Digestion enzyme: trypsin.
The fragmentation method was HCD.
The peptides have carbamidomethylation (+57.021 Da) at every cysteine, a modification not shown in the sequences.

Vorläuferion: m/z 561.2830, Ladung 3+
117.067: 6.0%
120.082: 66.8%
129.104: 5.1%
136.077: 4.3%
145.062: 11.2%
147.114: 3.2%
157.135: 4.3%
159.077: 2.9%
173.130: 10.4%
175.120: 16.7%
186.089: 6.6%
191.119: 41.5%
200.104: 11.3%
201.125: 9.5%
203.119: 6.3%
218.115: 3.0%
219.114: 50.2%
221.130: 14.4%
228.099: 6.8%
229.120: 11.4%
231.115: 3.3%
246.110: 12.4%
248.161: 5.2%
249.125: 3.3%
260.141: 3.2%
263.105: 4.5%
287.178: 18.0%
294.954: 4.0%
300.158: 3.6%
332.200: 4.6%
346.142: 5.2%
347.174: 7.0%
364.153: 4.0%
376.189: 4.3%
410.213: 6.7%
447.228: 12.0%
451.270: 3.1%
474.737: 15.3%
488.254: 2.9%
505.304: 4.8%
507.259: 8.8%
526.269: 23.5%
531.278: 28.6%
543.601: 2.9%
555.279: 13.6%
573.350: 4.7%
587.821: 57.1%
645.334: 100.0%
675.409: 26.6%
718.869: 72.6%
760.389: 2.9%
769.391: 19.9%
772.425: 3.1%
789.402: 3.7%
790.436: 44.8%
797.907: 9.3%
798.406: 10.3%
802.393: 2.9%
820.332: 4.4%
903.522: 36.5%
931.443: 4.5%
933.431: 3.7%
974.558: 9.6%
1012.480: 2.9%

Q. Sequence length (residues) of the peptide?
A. Its length is 14 residues.

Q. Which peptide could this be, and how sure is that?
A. SGTFDLLEMDRLER (very strong)

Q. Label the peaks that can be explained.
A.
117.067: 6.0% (a2)
120.082: 66.8% (Imm-F)
129.104: 5.1% (unknown)
136.077: 4.3% (unknown)
145.062: 11.2% (b2)
147.114: 3.2% (unknown)
157.135: 4.3% (unknown)
159.077: 2.9% (internal GT)
173.130: 10.4% (unknown)
175.120: 16.7% (y1)
186.089: 6.6% (unknown)
191.119: 41.5% (unknown)
200.104: 11.3% (unknown)
201.125: 9.5% (internal DL-CO)
203.119: 6.3% (unknown)
218.115: 3.0% (a3)
219.114: 50.2% (unknown)
221.130: 14.4% (internal TF-CO)
228.099: 6.8% (b3-H2O)
229.120: 11.4% (internal DL)
231.115: 3.3% (internal TF-H2O)
246.110: 12.4% (b3)
248.161: 5.2% (unknown)
249.125: 3.3% (internal TF)
260.141: 3.2% (unknown)
263.105: 4.5% (internal FD)
287.178: 18.0% (y4^2)
294.954: 4.0% (unknown)
300.158: 3.6% (unknown)
332.200: 4.6% (unknown)
346.142: 5.2% (internal TFD-H2O)
347.174: 7.0% (unknown)
364.153: 4.0% (internal TFD)
376.189: 4.3% (internal FDL)
410.213: 6.7% (y6^2)
447.228: 12.0% (unknown)
451.270: 3.1% (unknown)
474.737: 15.3% (y7^2)
488.254: 2.9% (unknown)
505.304: 4.8% (unknown)
507.259: 8.8% (unknown)
526.269: 23.5% (unknown)
531.278: 28.6% (y8^2)
543.601: 2.9% (unknown)
555.279: 13.6% (prec-H2O^3)
573.350: 4.7% (y4)
587.821: 57.1% (y9^2)
645.334: 100.0% (y10^2)
675.409: 26.6% (unknown)
718.869: 72.6% (y11^2)
760.389: 2.9% (y12-H2O^2)
769.391: 19.9% (y12^2)
772.425: 3.1% (unknown)
789.402: 3.7% (unknown)
790.436: 44.8% (unknown)
797.907: 9.3% (y13^2)
798.406: 10.3% (y13^2 M+1)
802.393: 2.9% (y6-NH3)
820.332: 4.4% (unknown)
903.522: 36.5% (unknown)
931.443: 4.5% (y7-NH3)
933.431: 3.7% (unknown)
974.558: 9.6% (unknown)
1012.480: 2.9% (unknown)